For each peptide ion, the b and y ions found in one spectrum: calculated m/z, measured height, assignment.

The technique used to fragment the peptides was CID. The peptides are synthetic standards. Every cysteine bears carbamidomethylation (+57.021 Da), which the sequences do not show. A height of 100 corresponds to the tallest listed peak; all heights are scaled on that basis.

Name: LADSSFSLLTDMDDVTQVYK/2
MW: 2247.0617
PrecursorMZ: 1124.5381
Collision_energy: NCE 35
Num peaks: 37
387.187 2 b4
409.245 9 y3
474.219 3 b5
537.303 9 y4
607.274 2 y10²⁺
621.288 5 b6
638.351 26 y5
708.320 5 b7
714.340 3 y12²⁺
737.419 9 y6
814.398 2 y14²⁺
821.404 16 b8
852.446 18 y7
931.448 3 y16²⁺
934.488 19 b9
967.473 23 y8
974.964 4 y17²⁺
1032.478 2 y18²⁺
1035.536 13 b10
1067.996 4 y19²⁺
1098.514 34 y9
1150.563 8 b11
1213.541 60 y10
1281.603 5 b12
1314.588 100 y11
1396.630 9 b13
1427.672 68 y12
1511.657 5 b14
1540.756 16 y13
1610.725 12 b15
1627.788 23 y14
1711.773 2 b16
1774.857 5 y15
1839.832 5 b17
1861.889 3 y16
1938.900 10 b18
1948.921 1 y17

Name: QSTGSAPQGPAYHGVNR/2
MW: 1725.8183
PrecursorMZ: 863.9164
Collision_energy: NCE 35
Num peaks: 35
289.162 4 y2
317.146 1 b3
374.167 1 b4
388.230 2 y3
445.252 21 y4
461.199 6 b5
485.746 2 y9²⁺
532.236 4 b6
582.311 26 y5
598.302 53 y11²⁺
629.289 2 b7
633.821 10 y12²⁺
670.305 1 b14²⁺
677.337 8 y13²⁺
705.847 5 y14²⁺
719.839 5 b15²⁺
745.374 12 y6
756.371 20 y15²⁺
757.348 10 b8
776.861 5 b16²⁺
814.369 3 b9
816.411 6 y7
911.422 1 b10
913.464 22 y8
970.485 34 y9
982.459 5 b11
1098.544 4 y10
1145.522 3 b12
1195.597 100 y11
1266.634 14 y12
1282.581 8 b13
1353.666 4 y13
1410.687 5 y14
1438.671 2 b15
1552.714 4 b16

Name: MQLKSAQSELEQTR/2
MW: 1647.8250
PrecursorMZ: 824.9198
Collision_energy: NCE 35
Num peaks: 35
260.106 11 b2
276.167 1 y2
373.190 15 b3
394.210 1 b7²⁺
404.225 8 y3
431.717 1 y7²⁺
501.285 5 b4
502.247 2 b9²⁺
531.265 1 y9²⁺
533.268 10 y4
558.790 1 b10²⁺
588.317 11 b5
623.311 1 b11²⁺
638.828 31 y11²⁺
646.352 12 y5
659.354 6 b6
687.340 2 b12²⁺
695.370 46 y12²⁺
737.864 1 b13²⁺
759.400 7 y13²⁺
775.394 9 y6
787.413 11 b7
862.427 32 y7
874.445 3 b8
990.485 19 y8
1003.488 5 b9
1061.522 35 y9
1116.572 3 b10
1148.554 100 y10
1245.614 8 b11
1276.649 20 y11
1373.673 3 b12
1389.733 9 y12
1474.721 3 b13
1517.792 1 y13

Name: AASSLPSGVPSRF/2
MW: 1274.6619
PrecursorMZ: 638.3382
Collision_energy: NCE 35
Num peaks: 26
230.114 1 b3
317.146 1 b4
322.187 1 y2
375.201 1 y7²⁺
409.219 1 y3
423.727 3 y8²⁺
430.230 22 b5
480.269 1 y9²⁺
506.272 49 y4
527.282 1 b6
555.799 4 b12²⁺
567.301 4 y11²⁺
602.820 1 y12²⁺
605.341 2 y5
614.314 1 b7
662.362 3 y6
671.336 1 b8
749.394 2 y7
770.404 25 b9
846.447 100 y8
867.457 1 b10
954.489 1 b11
959.531 2 y9
1046.563 1 y10
1110.590 1 b12
1133.595 1 y11

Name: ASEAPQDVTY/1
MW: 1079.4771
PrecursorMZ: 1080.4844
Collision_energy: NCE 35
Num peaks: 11
359.156 1 b4
456.209 1 b5
584.267 4 b6
625.283 1 y5
699.294 8 b7
722.336 94 y6
793.373 17 y7
798.363 100 b8
899.411 46 b9
922.415 3 y8
1009.447 1 y9

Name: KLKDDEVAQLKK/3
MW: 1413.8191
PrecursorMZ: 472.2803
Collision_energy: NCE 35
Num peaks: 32
138.108 10 y2²⁺
147.113 17 y1
242.186 12 b2
243.158 3 b4²⁺
275.208 5 y2
294.197 23 y5²⁺
300.671 4 b5²⁺
343.732 33 y6²⁺
365.193 6 b6²⁺
370.281 17 b3
388.292 20 y3
408.253 23 y7²⁺
414.727 39 b7²⁺
450.245 98 b8²⁺
485.308 5 b4
514.275 13 b9²⁺
516.350 18 y4
523.280 10 y9²⁺
570.817 21 b10²⁺
587.327 100 y10²⁺
587.388 100 y5
600.335 16 b5
634.864 53 b11²⁺
643.869 75 y11²⁺
686.456 9 y6
729.378 11 b6
815.499 8 y7
828.446 25 b7
899.483 3 b8
1027.542 2 b9
1045.552 2 y9
1140.626 5 b10

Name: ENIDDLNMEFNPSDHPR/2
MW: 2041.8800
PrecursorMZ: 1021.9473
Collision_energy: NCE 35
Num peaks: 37
357.177 2 b3
409.231 38 y3
472.204 3 b4
485.230 1 y8²⁺
524.258 5 y4
549.752 1 y9²⁺
587.231 5 b5
611.290 5 y5
615.272 2 y10²⁺
672.294 5 y11²⁺
700.315 5 b6
708.342 100 y6
728.836 26 y12²⁺
786.349 38 y13²⁺
814.358 6 b7
822.385 51 y7
843.862 10 y14²⁺
886.365 4 b15²⁺
900.404 16 y15²⁺
934.891 1 b16²⁺
945.398 10 b8
957.426 27 y16²⁺
969.454 54 y8
1074.441 8 b9
1098.496 43 y9
1221.509 7 b10
1229.537 31 y10
1335.552 13 b11
1343.580 40 y11
1432.605 2 b12
1456.664 15 y12
1519.637 1 b13
1571.691 6 y13
1634.664 8 b14
1686.718 2 y14
1771.723 19 b15
1868.776 1 b16

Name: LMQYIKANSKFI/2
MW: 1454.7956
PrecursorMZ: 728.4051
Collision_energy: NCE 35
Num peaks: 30
245.132 8 b2
279.170 17 y2
340.192 1 y6²⁺
373.190 21 b3
389.220 1 b6²⁺
404.240 2 y7²⁺
407.265 5 y3
460.782 2 y8²⁺
494.297 5 y4
525.276 1 b9²⁺
536.254 16 b4
542.313 1 y9²⁺
589.324 16 b10²⁺
606.343 49 y10²⁺
608.340 6 y5
649.338 51 b5
662.858 100 b11²⁺
671.863 58 y11²⁺
679.377 16 y6
777.433 2 b6
807.472 30 y7
848.470 7 b7
920.556 20 y8
962.513 9 b8
1049.545 9 b9
1083.620 20 y9
1177.640 29 b10
1211.678 6 y10
1324.708 1 b11
1342.719 1 y11

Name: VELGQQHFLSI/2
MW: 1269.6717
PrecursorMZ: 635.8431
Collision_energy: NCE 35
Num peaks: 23
219.134 22 y2
229.118 14 b2
308.676 1 y5²⁺
332.218 2 y3
342.202 6 b3
372.706 1 y6²⁺
396.704 1 b7²⁺
399.224 3 b4
465.246 1 y8²⁺
479.286 4 y4
527.282 32 b5
570.296 49 b10²⁺
616.345 11 y5
655.341 4 b6
744.404 9 y6
792.400 9 b7
872.462 6 y7
929.484 34 y8
939.468 14 b8
1042.568 43 y9
1052.552 100 b9
1139.584 6 b10
1171.611 1 y10

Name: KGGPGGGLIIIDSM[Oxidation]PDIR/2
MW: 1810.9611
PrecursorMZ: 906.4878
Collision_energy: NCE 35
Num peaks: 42
288.203 60 y2
340.198 1 b4
369.219 1 b9²⁺
397.219 1 b5
403.230 1 y3
454.241 5 b6
482.303 1 b11²⁺
500.283 13 y4
511.262 4 b7
538.276 1 y9²⁺
583.332 4 b13²⁺
624.346 13 b8
647.318 6 y5
651.360 1 y11²⁺
705.376 3 b15²⁺
708.382 1 y13²⁺
734.350 86 y6
737.430 25 b9
762.890 2 b16²⁺
785.419 22 y15²⁺
813.930 18 y16²⁺
819.432 2 b17²⁺
842.440 24 y17²⁺
849.377 25 y7
850.515 33 b10
962.461 33 y8
963.599 31 b11
1075.545 39 y9
1078.625 100 b12
1165.658 3 b13
1188.629 23 y10
1301.713 5 y11
1312.693 9 b14
1358.735 4 y12
1409.746 1 b15
1415.756 3 y13
1472.778 1 y14
1524.773 49 b16
1569.830 2 y15
1626.852 1 y16
1637.857 4 b17
1683.873 1 y17